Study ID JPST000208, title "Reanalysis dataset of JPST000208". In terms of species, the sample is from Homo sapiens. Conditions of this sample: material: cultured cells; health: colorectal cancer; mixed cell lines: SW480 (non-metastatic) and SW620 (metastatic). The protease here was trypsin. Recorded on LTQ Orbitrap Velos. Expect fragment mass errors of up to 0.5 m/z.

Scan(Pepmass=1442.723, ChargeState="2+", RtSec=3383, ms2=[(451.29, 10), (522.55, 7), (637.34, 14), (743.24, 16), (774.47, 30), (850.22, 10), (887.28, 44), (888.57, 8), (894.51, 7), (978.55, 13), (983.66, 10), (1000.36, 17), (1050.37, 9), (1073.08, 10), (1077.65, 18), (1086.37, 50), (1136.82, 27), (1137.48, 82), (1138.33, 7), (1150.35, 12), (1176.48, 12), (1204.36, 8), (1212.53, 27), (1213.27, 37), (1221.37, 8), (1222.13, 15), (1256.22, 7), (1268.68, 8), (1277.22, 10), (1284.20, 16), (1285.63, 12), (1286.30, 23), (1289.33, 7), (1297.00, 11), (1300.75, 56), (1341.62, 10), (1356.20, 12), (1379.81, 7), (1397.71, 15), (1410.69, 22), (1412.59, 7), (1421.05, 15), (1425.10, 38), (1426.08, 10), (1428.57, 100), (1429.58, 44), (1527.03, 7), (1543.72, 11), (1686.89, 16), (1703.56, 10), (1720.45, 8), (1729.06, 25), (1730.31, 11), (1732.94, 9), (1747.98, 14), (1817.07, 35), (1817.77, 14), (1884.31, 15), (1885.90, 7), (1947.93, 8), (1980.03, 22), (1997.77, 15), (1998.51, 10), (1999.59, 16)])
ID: ALEEGLTPQEIC[+57.0215]DKYHIIHADIYR (prob. 0.99)
Matched intensity: 53% | Cleavages seen: 14 of 23 | From protein: Methionine--tRNA ligase, cytoplasmic (MARS1, P56192) | Location: 322-345 | Residues the ladder does not order: A1-E3, G5-T7, P8-E10, A20-D21, I22-R24
Peaks accounted for: 451.29 (y3) | 637.34 (y5) | 774.47 (y6) | 887.28 (y7) | 1000.36 (y8) | 1050.37 (b10-18) | 1086.37 (y17(2+)) | 1137.48 (y9) | 1138.33 (y9 isotope) | 1212.53 (y20-18(2+)) | 1221.37 (y20(2+)) | 1277.22 (y21-18(2+)) | 1286.30 (y21(2+)) | 1300.75 (y10) | 1341.62 (b12) | 1410.69 (y11-18) | 1428.57 (y11) | 1429.58 (y11 isotope) | 1543.72 (y12) | 1703.56 (y13) | 1817.07 (y14) | 1997.77 (b17)